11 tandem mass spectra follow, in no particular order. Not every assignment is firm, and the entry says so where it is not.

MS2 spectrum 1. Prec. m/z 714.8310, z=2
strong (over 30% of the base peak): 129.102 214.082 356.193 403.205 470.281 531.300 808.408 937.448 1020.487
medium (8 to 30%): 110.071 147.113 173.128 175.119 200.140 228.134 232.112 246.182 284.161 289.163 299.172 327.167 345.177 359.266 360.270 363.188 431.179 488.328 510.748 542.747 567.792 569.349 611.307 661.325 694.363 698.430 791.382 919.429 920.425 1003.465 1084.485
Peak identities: 175.119: y1 | 289.163: y2 | 403.205: y3 | 510.748: y8-CH4SO++ | 531.300: y4 | 542.747: y8++ | 694.363: y5 | 791.382: y6-NH3 | 808.408: y6 | 920.425: y7-NH3 | 937.448: y7 | 1020.487: y8-CH4SO | 1084.485: y8
Ranking:
#1 [+42.0106]-TSLM[+15.9949]ENYKNNR with an M+1 precursor, good
Calculated mass: 1426.6511 Da

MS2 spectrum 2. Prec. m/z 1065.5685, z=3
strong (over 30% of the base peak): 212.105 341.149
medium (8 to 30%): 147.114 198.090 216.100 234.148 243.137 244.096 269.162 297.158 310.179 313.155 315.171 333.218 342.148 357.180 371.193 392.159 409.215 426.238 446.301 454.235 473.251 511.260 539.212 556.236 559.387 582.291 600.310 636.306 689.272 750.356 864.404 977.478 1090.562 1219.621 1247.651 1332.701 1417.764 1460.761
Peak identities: none made
Ranking: not identified

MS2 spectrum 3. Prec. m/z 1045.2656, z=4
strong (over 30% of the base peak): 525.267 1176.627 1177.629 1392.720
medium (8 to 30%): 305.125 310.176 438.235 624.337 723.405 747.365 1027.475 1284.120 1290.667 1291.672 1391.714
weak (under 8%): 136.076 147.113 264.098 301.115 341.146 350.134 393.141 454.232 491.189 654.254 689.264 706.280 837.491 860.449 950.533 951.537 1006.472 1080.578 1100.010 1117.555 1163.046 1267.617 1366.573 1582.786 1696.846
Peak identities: none made
Ranking: no peptide assigned

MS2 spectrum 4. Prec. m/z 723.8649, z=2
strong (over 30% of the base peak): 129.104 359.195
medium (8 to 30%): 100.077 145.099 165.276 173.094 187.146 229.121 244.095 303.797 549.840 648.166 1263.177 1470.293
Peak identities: none made
Ranking: no reliable match

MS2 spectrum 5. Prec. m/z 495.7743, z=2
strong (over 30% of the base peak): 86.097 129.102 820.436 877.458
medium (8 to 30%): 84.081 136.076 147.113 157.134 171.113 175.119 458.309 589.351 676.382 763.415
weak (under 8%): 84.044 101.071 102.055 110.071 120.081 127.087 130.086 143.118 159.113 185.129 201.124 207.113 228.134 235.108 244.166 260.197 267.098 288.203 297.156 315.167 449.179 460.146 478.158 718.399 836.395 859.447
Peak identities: none made
Ranking: no reliable match

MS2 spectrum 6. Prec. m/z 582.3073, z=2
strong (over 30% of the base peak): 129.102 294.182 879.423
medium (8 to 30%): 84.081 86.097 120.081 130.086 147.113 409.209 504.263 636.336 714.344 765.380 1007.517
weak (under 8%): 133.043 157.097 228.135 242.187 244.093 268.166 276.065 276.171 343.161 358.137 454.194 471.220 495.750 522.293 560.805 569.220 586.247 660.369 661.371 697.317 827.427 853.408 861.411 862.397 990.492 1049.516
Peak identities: 84.081: Imm-K-NH3 | 86.097: Imm-L/I | 120.081: Imm-F | 129.102: y1-H2O | 130.086: y1-NH3 | 147.113: y1 | 228.135: int(NL) | 244.093: int(NE) | 276.171: y2-H2O | 294.182: y2 | 343.161: int(NLD) | 358.137: int(NEN) | 409.209: y3 | 471.220: int(NENL) | 495.750: y8-NH3++ | 504.263: y8++ | 522.293: y4 | 636.336: y5 | 765.380: y6 | 861.411: y7-H2O | 862.397: y7-NH3 | 879.423: y7 | 990.492: y8-NH3 | 1007.517: y8
Ranking:
#1 [+42.0106]-IKNENLDFK with an M+1 precursor, good
Calculated mass: 1161.6030 Da

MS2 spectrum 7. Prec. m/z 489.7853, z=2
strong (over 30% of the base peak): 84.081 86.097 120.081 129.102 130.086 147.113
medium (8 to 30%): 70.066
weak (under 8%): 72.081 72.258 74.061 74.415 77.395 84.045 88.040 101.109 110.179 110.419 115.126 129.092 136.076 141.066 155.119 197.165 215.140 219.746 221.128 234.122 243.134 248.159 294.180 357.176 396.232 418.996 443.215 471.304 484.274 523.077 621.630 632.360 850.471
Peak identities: none made
Ranking: no confident match

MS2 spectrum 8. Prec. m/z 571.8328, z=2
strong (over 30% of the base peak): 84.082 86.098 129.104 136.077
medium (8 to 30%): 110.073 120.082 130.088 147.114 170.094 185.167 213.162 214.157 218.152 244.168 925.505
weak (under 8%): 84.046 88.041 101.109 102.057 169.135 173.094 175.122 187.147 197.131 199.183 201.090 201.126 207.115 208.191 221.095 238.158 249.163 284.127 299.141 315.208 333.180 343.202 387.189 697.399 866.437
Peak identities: none made
Ranking: no peptide assigned

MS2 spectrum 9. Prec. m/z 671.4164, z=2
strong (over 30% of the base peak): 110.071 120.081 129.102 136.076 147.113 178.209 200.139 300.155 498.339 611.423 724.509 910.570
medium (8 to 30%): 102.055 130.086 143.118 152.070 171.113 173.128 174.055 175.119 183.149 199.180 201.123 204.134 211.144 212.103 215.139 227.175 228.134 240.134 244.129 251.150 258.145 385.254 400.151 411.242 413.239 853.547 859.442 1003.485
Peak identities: 102.055: Imm-E | 120.081: Imm-F | 175.119: y1 | 300.155: int(LGE) | 385.254: y3 | 413.239: int(LGEI) | 498.339: y4 | 611.423: y5 | 724.509: y6 | 853.547: y7 | 910.570: y8
Ranking:
#1 [+42.0106]-FKLGEILLPIR with an M+1 precursor, good
Calculated mass: 1339.8228 Da

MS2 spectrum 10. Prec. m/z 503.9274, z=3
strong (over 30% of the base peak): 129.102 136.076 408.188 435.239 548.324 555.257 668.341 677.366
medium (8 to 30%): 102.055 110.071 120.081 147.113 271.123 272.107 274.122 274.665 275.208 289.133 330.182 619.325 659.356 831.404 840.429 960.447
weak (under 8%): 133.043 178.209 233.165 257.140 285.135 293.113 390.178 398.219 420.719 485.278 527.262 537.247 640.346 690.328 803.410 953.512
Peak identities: none made
Ranking: unassigned

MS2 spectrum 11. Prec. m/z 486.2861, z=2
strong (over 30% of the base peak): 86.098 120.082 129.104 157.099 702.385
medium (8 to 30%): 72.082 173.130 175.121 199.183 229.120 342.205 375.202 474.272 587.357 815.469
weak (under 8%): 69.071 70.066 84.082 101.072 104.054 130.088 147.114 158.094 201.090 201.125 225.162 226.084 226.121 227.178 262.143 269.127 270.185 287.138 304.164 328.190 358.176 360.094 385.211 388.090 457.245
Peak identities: 72.082: Imm-V | 86.098: Imm-L/I | 158.094: y1-NH3 | 175.121: y1 | 201.090: int(AE) | 201.125: int(ID-CO) | 229.120: int(ID) | 287.138: y2-NH3 | 304.164: y2 | 328.190: int(DIV) | 342.205: int(IDI) | 358.176: y3-NH3 | 375.202: y3 | 457.245: y4-NH3 | 474.272: y4 | 587.357: y5 | 702.385: y6 | 815.469: y7
Ranking:
#1 [+42.0106]-IIDIVAER with an M+1 precursor, firm
Calculated mass: 969.5495 Da

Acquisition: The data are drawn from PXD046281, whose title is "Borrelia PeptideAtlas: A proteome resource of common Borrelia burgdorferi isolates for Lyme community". Organism: Borreliella burgdorferi.